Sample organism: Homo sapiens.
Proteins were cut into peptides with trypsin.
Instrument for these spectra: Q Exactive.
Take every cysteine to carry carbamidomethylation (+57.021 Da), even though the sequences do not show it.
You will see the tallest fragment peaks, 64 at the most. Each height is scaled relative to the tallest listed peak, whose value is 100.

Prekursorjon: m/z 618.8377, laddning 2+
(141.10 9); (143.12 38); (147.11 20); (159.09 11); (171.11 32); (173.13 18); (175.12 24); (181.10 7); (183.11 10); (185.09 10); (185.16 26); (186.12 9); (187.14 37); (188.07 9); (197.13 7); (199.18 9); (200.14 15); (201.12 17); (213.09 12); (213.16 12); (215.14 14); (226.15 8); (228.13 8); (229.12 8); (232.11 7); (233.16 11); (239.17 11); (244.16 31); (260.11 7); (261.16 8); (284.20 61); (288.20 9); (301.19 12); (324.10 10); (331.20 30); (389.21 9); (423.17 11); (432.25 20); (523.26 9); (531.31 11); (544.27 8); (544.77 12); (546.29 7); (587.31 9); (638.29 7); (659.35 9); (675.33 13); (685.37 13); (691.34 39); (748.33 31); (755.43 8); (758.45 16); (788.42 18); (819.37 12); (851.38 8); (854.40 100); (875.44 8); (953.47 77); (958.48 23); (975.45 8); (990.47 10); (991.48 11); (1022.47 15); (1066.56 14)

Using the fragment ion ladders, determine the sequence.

Neutral precursor mass: 1235.661 Da, from m/z 618.8377 at charge 2+.

y series read C-terminus first; origin at water plus a proton (19.018):
y1 147.11: +128.09 = K
y2 244.16: +97.05 = P
y3 331.20: +87.04 = S
y4 432.25: +101.05 = T
y5 531.31: +99.06 = V
y6 691.34: +160.03 = C(+57.02)
y7 854.40: +163.06 = Y
y8 953.47: +99.07 = V
y9 1066.56: +113.09 = L/I
Delta mass, final y ion to intact peptide (MH+): 170.11 = a gap that may be A + V, or G + L/I (this step gives no order)

We read the b series from the N-terminus, starting from a proton (1.007):
b2 171.11: +170.10 = a gap that may be A + V, or G + L/I (this step gives no order)
b3 284.20: +113.09 = L/I

These steps get as far as [170.10 Da]LVYCVTSPK, leaving the gaps open. Read L as L or I.

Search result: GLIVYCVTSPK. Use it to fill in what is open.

Gap 170.10 -> GL (170.106)
Its calculated mass is 1235.658 Da, and the precursor gives 1235.661.

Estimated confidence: high, 99%
Annotation: 854.40 is y7 | 953.47 is y8 | 284.20 is b3 | 691.34 is y6 | 143.12 is a2 | 171.11 is b2 | 244.16 is y2 | 331.20 is y3 | 185.16 is internal-IV-CO | 432.25 is y4 | 147.11 is y1 | 173.13 is internal-VT-CO | 201.12 is internal-VT | 1066.56 is y9 | 213.16 is internal-IV | 423.17 is internal-VYC | 531.31 is y5 | 324.10 is internal-YC | 183.11 is internal-VT-H2O | 185.09 is internal-SP | 226.15 is y2-H2O | 232.11 is internal-CV-CO | 260.11 is internal-CV